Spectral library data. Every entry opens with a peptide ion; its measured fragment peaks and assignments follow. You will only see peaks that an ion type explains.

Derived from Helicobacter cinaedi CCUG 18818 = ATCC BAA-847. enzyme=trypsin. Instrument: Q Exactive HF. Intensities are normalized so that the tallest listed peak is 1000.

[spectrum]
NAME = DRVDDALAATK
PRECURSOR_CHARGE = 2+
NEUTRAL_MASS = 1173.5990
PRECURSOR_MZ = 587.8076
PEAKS
mass=129.10;height=754 (y1-H2O)
mass=130.09;height=427 (y1-NH3)
mass=147.11;height=792 (y1)
mass=157.13;height=95 (internal AL-CO)
mass=185.13;height=104 (internal AL)
mass=226.12;height=118 (internal AAT-H2O)
mass=230.15;height=229 (y2-H2O)
mass=244.13;height=65 (internal AAT)
mass=248.16;height=718 (y2)
mass=255.11;height=161 (b2-NH3)
mass=272.13;height=64 (b2)
mass=301.19;height=94 (y3-H2O)
mass=319.20;height=252 (y3)
mass=372.22;height=58 (y4-H2O)
mass=390.23;height=151 (y4)
mass=393.19;height=124 (b7++)
mass=428.71;height=63 (b8++)
mass=486.23;height=167 (b4)
mass=530.29;height=302 (y10++)
mass=574.35;height=93 (y6)
mass=578.80;height=253 (p-H2O++)
mass=601.26;height=549 (b5)
mass=672.29;height=648 (b6)
mass=689.38;height=64 (y7)
mass=768.35;height=62 (b7-NH3)
mass=785.38;height=894 (b7)
mass=828.42;height=246 (a8)
mass=856.42;height=1000 (b8)
mass=899.46;height=390 (a9)
mass=927.45;height=740 (b9)
mass=1010.49;height=134 (b10-H2O)
mass=1028.51;height=166 (b10)
ID confidence: firm

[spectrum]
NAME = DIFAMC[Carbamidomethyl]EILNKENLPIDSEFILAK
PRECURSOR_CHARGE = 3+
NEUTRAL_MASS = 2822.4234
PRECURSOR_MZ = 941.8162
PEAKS
mass=120.08;height=604 (immonium F)
mass=129.10;height=330 (y1-H2O)
mass=130.09;height=78 (y1-NH3)
mass=147.11;height=161 (y1)
mass=183.15;height=396 (internal LP-CO)
mass=191.12;height=89 (internal FA-CO)
mass=200.14;height=74 (y2-H2O)
mass=201.12;height=924 (a2)
mass=211.14;height=166 (internal LP)
mass=218.15;height=185 (y2)
mass=219.11;height=164 (internal FA)
mass=229.12;height=576 (b2)
mass=243.15;height=88 (internal NK)
mass=261.16;height=90 (internal IF)
mass=290.08;height=114 (internal C[Carbamidomethyl]E)
mass=326.17;height=287 (internal PID)
mass=331.23;height=262 (y3)
mass=376.19;height=582 (b3)
mass=403.16;height=165 (internal C[Carbamidomethyl]EI)
mass=413.20;height=126 (internal PIDS)
mass=421.12;height=135 (internal MC[Carbamidomethyl]E)
mass=444.32;height=107 (y4)
mass=447.22;height=357 (b4)
mass=485.27;height=95 (internal LNKE)
mass=566.82;height=346 (y10++)
mass=578.26;height=76 (b5)
mass=591.38;height=151 (y5)
mass=689.31;height=350 (internal PIDSEF)
mass=807.46;height=200 (y7)
mass=867.33;height=168 (b7)
mass=922.49;height=511 (y8)
mass=980.42;height=158 (b8)
mass=1035.56;height=150 (y9)
mass=1114.58;height=97 (y19-H2O++)
mass=1132.63;height=1000 (y10)
mass=1359.74;height=111 (y12)
mass=1464.67;height=82 (b12)
mass=1578.71;height=132 (b13)
ID confidence: firm

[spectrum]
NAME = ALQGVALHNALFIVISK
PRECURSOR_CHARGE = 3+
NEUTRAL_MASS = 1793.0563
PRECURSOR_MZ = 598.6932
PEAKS
mass=101.07;height=230 (immonium Q)
mass=110.07;height=227 (immonium H)
mass=120.08;height=584 (immonium F)
mass=129.10;height=213 (y1-H2O)
mass=130.09;height=68 (y1-NH3)
mass=143.12;height=285 (internal VA-CO)
mass=147.11;height=231 (y1)
mass=157.13;height=1000 (a2)
mass=171.11;height=145 (internal VA)
mass=185.13;height=290 (b2)
mass=186.09;height=79 (internal QG)
mass=216.13;height=99 (y2-H2O)
mass=228.13;height=84 (internal GVA)
mass=234.14;height=438 (y2)
mass=242.15;height=73 (internal LQ)
mass=261.16;height=61 (internal LF)
mass=285.16;height=102 (internal QGV)
mass=347.23;height=255 (y3)
mass=446.30;height=192 (y4)
mass=559.38;height=90 (y5)
mass=571.33;height=156 (y10++)
mass=663.39;height=57 (y12++)
mass=706.45;height=174 (y6)
mass=741.45;height=137 (y14++)
mass=796.46;height=85 (y15-H2O++)
mass=796.97;height=211 (y15-NH3++)
mass=819.53;height=73 (y7)
mass=887.47;height=117 (b9-NH3)
mass=890.57;height=95 (y8)
mass=1004.61;height=173 (y9)
mass=1141.66;height=124 (y10)
mass=1142.67;height=131 (y10 M+1)
ID confidence: firm

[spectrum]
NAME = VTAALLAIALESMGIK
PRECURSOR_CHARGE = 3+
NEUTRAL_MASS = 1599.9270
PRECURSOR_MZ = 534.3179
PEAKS
mass=129.10;height=98 (y1-H2O)
mass=130.09;height=95 (y1-NH3)
mass=147.11;height=214 (y1)
mass=157.13;height=419 (internal AL-CO)
mass=173.13;height=190 (a2)
mass=183.11;height=180 (b2-H2O)
mass=185.13;height=245 (internal AL)
mass=201.12;height=182 (b2)
mass=244.13;height=188 (internal TAA)
mass=254.15;height=185 (b3-H2O)
mass=256.17;height=216 (internal AAL)
mass=276.10;height=137 (internal SMG)
mass=317.22;height=286 (y3)
mass=343.20;height=194 (b4)
mass=357.21;height=219 (internal TAAL)
mass=369.25;height=136 (internal AALL)
mass=438.28;height=221 (b5-H2O)
mass=456.28;height=309 (b5)
mass=569.37;height=294 (b6)
mass=622.39;height=162 (b7-H2O)
mass=640.40;height=361 (b7)
mass=646.33;height=175 (y6-H2O)
mass=664.33;height=746 (y6)
mass=777.42;height=951 (y7)
mass=848.45;height=1000 (y8)
mass=1032.58;height=194 (y10)
ID confidence: firm

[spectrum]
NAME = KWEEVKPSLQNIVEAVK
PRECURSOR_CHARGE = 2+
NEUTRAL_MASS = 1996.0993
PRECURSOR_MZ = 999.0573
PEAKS
mass=129.10;height=309 (y1-H2O)
mass=130.09;height=48 (y1-NH3)
mass=147.11;height=118 (y1)
mass=159.09;height=57 (immonium W)
mass=228.17;height=65 (y2-H2O)
mass=246.18;height=79 (y2)
mass=259.09;height=62 (internal EE)
mass=298.15;height=46 (b2-NH3)
mass=300.16;height=49 (internal VEA)
mass=315.18;height=75 (b2)
mass=316.13;height=56 (internal WE)
mass=317.22;height=129 (y3)
mass=358.16;height=96 (internal EEV)
mass=444.22;height=130 (b3)
mass=445.17;height=159 (internal WEE)
mass=446.26;height=182 (y4)
mass=540.28;height=60 (internal PSLQN)
mass=544.24;height=88 (internal WEEV)
mass=545.33;height=107 (y5)
mass=573.27;height=140 (b4)
mass=644.34;height=222 (a5)
mass=653.36;height=132 (internal PSLQNI)
mass=654.32;height=120 (b5-H2O)
mass=670.35;height=75 (b11++)
mass=672.33;height=481 (b5)
mass=726.90;height=90 (b12++)
mass=772.46;height=63 (y7)
mass=800.43;height=391 (b6)
mass=840.96;height=93 (b14++)
mass=876.47;height=101 (b15++)
mass=900.52;height=44 (y8)
mass=926.01;height=52 (b16++)
mass=935.01;height=67 (y16++)
mass=935.50;height=88 (y16++ M+1)
mass=990.05;height=44 (p-H2O++)
mass=1080.59;height=53 (b9-NH3)
mass=1179.68;height=106 (y11-H2O)
mass=1197.68;height=1000 (y11)
mass=1225.66;height=56 (b10)
mass=1325.78;height=302 (y12)
mass=1424.84;height=160 (y13)
mass=1551.84;height=46 (b13)
mass=1553.88;height=66 (y14)
mass=1680.92;height=45 (b14)
mass=1682.96;height=56 (y15)
ID confidence: firm